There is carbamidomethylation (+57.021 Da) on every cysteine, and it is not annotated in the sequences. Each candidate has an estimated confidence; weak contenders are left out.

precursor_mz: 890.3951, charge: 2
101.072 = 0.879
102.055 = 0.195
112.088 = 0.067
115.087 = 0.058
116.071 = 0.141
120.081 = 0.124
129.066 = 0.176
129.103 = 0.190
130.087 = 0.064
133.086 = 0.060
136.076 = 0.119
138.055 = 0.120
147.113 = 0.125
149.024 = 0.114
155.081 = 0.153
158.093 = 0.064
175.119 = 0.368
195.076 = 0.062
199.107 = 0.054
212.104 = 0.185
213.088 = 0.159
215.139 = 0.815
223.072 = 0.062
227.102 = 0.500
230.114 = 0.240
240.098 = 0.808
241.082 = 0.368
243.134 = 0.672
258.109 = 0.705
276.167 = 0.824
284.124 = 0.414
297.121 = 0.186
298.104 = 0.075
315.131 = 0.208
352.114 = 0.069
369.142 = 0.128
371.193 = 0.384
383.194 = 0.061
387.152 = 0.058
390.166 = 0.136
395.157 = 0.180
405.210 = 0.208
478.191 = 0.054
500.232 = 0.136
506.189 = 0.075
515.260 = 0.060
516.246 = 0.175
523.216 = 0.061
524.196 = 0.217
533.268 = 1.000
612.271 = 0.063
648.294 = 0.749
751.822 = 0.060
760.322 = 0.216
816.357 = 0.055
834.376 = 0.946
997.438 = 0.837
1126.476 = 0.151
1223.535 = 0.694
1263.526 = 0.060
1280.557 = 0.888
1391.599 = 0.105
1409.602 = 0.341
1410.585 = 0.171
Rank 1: IEQEGPEYWDQETR (confidence 99%)
Modifications: none; Molecular formula: C77H110N20O29; Explained intensity: 83%; Bonds covered: 12 of 13; Taxon: Homo sapiens; Measured neutral mass: 1778.776 Da; Stretches of unproven order: I1-E2
Matched peaks: 101.07 immonium Q, 102.06 immonium E, 112.09 immonium R-17, 136.08 immonium Y, 155.08 int. GP, 158.09 y1-17, 175.12 y1, 199.11 int. PE-28, 215.14 a2, 227.10 int. PE, 230.11 int. EQ-28, 240.10 int. EQ-18, 243.13 b2, 258.11 int. EQ, 276.17 y2, 284.12 int. EGP, 297.12 int. QEG-18, 315.13 int. QEG, 369.14 int. EQE-18, 371.19 b3, 387.15 int. EQE, 390.17 int. PEY, 405.21 y3, 500.23 b4, 515.26 y4-18, 516.25 y4-17, 533.27 y4, 612.27 y9^2+, 648.29 y5, 760.32 y12-18^2+, 816.36 y6-18, 834.38 y6, 997.44 y7, 1126.48 y8, 1223.54 y9, 1263.53 y10-17, 1280.56 y10, 1391.60 y11-18, 1409.60 y11

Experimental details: The biological source of the sample is Homo sapiens. Sample conditions: material: primary macrophages; treatment: influenza A virus infection (H3N2 Udorn); time: 6 h; extract: phosphopeptide enrichment (iron affinity); method: Q Exactive positive DDA top10 HCD, 110 min gradient. The data were collected using HCD fragmentation.